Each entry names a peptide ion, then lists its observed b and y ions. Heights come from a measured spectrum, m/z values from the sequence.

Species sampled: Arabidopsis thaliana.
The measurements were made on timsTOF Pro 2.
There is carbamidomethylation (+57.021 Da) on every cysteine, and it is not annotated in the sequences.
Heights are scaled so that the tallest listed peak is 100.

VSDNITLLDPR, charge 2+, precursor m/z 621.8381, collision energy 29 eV
272.172 100 = y2, 387.199 80 = y3, 416.178 74 = b4, 500.283 69 = y4,
613.367 83 = y5, 630.309 27 = b6, 714.414 65 = y6, 827.499 90 = y7,
971.504 56 = b9, 1056.568 29 = y9

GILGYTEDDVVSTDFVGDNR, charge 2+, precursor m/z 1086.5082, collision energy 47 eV
404.189 88 = y3, 461.210 68 = y4, 504.282 29 = b5, 560.279 100 = y5,
707.347 54 = y6, 734.372 84 = b7, 822.374 93 = y7, 849.399 73 = b8,
923.422 76 = y8, 1010.454 65 = y9, 1063.494 28 = b10, 1109.522 69 = y10,
1162.563 94 = b11, 1323.618 10 = y12, 1438.645 73 = y13, 1668.735 68 = y15

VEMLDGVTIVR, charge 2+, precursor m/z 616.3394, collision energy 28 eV
229.118 81 = b2, 360.159 39 = b3, 387.271 100 = y3, 488.319 60 = y4,
587.388 18 = y5, 588.270 23 = b5, 644.409 49 = y6, 759.436 98 = y7,
845.407 22 = b8, 872.520 46 = y8, 1003.560 48 = y9, 1132.603 18 = y10

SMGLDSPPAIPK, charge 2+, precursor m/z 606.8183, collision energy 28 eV
276.101 100 = b3, 525.340 92 = y5, 622.392 96 = y6, 709.424 97 = y7,
824.451 68 = y8, 937.535 9 = y9, 969.471 87 = b10, 994.557 58 = y10

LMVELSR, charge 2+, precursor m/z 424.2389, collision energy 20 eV
245.132 96 = b2, 375.235 80 = y3, 504.278 93 = y4, 603.346 100 = y5,
734.387 74 = y6

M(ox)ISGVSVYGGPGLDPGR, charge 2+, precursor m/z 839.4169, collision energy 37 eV
261.127 24 = b2, 329.193 58 = y3, 405.180 100 = b4, 444.220 37 = y4,
591.281 36 = b6, 690.349 31 = b7, 711.378 48 = y7, 768.400 62 = y8,
825.421 72 = y9, 853.412 48 = b8, 910.434 19 = b9, 988.485 45 = y10,
1087.553 14 = y11, 1174.585 52 = y12, 1273.654 22 = y13, 1349.641 42 = b14,
1417.707 54 = y15